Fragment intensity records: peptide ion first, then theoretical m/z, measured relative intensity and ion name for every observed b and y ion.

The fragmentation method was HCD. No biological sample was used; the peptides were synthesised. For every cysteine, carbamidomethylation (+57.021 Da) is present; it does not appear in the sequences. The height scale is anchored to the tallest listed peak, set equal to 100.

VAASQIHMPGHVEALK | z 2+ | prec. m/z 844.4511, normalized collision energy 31
(147.113 14) (y1) / (171.113 5) (b2) / (242.150 6) (b3) /
(260.197 5) (y2) / (329.182 9) (b4) / (457.241 81) (b5) /
(460.277 1) (y4) / (559.345 2) (y5) / (565.282 4) (b11^2) /
(570.325 17) (b6) / (616.334 4) (y11^2) / (679.338 1) (b13^2) /
(680.364 1) (y12^2) / (753.425 3) (y7) / (771.398 4) (b15^2) /
(838.424 1) (b8) / (1118.578 100) (y10) / (1129.557 3) (b11) /
(1231.662 82) (y11)

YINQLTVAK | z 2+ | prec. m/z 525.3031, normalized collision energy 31
(147.113 48) (y1) / (218.150 16) (y2) / (277.155 46) (b2) /
(317.218 10) (y3) / (391.198 6) (b3) / (418.266 33) (y4) /
(531.350 10) (y5) / (659.409 18) (y6) / (733.388 5) (b6) /
(773.452 100) (y7) / (886.536 9) (y8)

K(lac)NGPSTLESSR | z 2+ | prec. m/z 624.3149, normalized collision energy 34
(175.119 100) (y1) / (262.151 8) (y2) / (315.166 14) (b2) /
(349.183 7) (y3) / (372.188 4) (b3) / (469.241 12) (b4) /
(478.226 6) (y4) / (591.310 6) (y5) / (692.357 8) (y6) /
(779.389 5) (y7) / (876.442 10) (y8) / (933.464 48) (y9) /
(1047.506 7) (y10) / (1073.511 16) (b10)

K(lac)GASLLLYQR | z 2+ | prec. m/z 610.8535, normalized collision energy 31
(175.119 45) (y1) / (258.145 64) (b2) / (265.153 8) (b5^2) /
(303.178 33) (y2) / (329.182 100) (b3) / (416.214 17) (b4) /
(459.768 2) (b8^2) / (466.241 62) (y3) / (529.298 5) (b5) /
(579.325 61) (y4) / (642.382 7) (b6) / (692.409 69) (y5) /
(755.466 4) (b7) / (805.493 32) (y6) / (892.525 73) (y7) /
(918.529 7) (b8) / (963.562 59) (y8) / (1020.584 84) (y9)

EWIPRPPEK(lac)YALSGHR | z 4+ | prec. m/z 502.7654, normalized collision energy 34
(156.593 2) (y2^2) / (175.119 38) (y1) / (185.103 5) (y3^2) /
(228.619 6) (y4^2) / (285.161 9) (y5^2) / (312.178 9) (y2) /
(316.129 19) (b2) / (320.680 5) (y6^2) / (369.199 25) (y3) /
(390.214 3) (b6^2) / (402.212 3) (y7^2) / (429.213 2) (b3) /
(456.231 100) (y4) / (527.283 8) (y13^3) / (569.315 74) (y5) /
(615.317 3) (y10^2) / (640.353 58) (y6) / (663.844 18) (y11^2) /
(741.894 6) (y12^2) / (779.420 4) (b6) / (790.421 30) (y13^2) /
(803.416 38) (y7) / (1003.532 3) (y8) / (1005.515 3) (b8) /
(1132.575 2) (y9) / (1205.631 2) (b9) / (1326.680 2) (y11)

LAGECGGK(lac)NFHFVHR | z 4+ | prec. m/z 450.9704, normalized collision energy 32
(175.119 100) (y1) / (185.128 27) (b2) / (206.127 1) (y3^2) /
(242.150 14) (b3) / (279.661 9) (y4^2) / (281.486 2) (y6^3) /
(312.178 34) (y2) / (348.190 18) (y5^2) / (371.193 12) (b4) /
(386.205 4) (y8^3) / (405.212 2) (y9^3) / (411.246 13) (y3) /
(421.725 19) (y6^2) / (424.220 4) (y10^3) / (478.746 18) (y7^2) /
(497.235 2) (b13^3) / (520.577 3) (y12^3) / (553.750 1) (b10^2) /
(578.804 21) (y8^2) / (588.245 1) (b6) / (607.315 62) (y9^2) /
(635.826 68) (y10^2) / (645.266 1) (b7) / (695.374 21) (y5) /
(745.348 6) (b13^2) / (842.442 7) (y6) / (845.382 1) (b8) /
(956.485 5) (y7)

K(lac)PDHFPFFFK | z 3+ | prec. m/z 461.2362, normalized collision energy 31
(147.113 76) (y1) / (207.105 4) (b3^2) / (275.635 35) (b4^2) /
(294.181 40) (y2) / (298.176 9) (b2) / (343.189 32) (y5^2) /
(349.169 17) (b5^2) / (397.695 13) (b6^2) / (413.203 2) (b3) /
(416.723 14) (y6^2) / (441.250 54) (y3) / (471.229 18) (b7^2) /
(485.253 23) (y7^2) / (542.766 20) (y8^2) / (550.262 96) (b4) /
(588.318 37) (y4) / (685.371 100) (y5) / (697.330 28) (b5) /
(832.439 17) (y6) / (941.452 7) (b7)